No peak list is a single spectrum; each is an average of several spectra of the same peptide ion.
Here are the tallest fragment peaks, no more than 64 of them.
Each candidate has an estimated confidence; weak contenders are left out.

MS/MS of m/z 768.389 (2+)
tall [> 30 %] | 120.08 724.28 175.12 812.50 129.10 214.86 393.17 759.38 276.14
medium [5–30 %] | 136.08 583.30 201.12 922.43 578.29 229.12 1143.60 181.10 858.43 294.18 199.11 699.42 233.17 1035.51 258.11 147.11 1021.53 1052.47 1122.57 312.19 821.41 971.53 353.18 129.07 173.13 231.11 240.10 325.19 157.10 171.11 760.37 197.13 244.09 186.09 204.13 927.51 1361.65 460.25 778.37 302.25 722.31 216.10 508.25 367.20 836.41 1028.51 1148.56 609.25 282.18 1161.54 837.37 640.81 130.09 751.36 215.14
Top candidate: VEGQTSLDVVFGER
Est. probability: 0.90
Other candidates: nothing close
Formula: C66H106N18O24
Share of listed intensity explained: 25%
Order not fixed by the main ion series: V1-E2, G3-Q4, S6-L7, D8-V10, F11-E13
Peaks accounted for: [(175.12, "y1"), (508.25, "y4"), (821.41, "y7"), (1021.53, "y9"), (1122.57, "y10"), (229.12, "b2"), (1028.51, "b10"), (1361.65, "b13"), (201.12, "a2"), (759.38, "parent-H2O(2+)"), (120.08, "imm. F")]

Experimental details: Material from Escherichia coli was analysed. The spectra were recorded with HCD fragmentation.